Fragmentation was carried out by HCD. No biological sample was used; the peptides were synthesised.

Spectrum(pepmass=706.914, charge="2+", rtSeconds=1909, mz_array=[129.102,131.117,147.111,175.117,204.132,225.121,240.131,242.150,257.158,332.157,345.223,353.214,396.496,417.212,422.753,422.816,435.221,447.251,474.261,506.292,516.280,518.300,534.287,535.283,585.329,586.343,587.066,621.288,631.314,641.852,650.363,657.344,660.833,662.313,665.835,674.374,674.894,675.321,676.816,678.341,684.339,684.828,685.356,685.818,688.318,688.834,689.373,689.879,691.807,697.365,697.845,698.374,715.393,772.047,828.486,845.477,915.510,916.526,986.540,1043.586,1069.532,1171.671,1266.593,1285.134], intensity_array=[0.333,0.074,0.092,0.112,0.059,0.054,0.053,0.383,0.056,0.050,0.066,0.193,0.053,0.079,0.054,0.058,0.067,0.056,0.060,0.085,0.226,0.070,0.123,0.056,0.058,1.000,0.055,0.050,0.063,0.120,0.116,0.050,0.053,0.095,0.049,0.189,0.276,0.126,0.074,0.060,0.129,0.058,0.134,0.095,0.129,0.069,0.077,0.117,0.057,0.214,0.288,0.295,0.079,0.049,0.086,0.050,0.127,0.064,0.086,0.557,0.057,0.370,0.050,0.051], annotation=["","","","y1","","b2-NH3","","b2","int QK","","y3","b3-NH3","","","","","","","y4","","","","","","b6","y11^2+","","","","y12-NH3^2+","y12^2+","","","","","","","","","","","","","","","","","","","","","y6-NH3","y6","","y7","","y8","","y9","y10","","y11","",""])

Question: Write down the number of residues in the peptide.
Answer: 13 residues.

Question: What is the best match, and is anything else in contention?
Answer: LQKGASLQIEGLR [near certain, 99%]

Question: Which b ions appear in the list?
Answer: b2 and b6.

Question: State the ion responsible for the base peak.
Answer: The ion y11^2+ gives the peak at m/z 586.343; it corresponds to the last 11 residues (KGASLQIEGLR), charge 2+.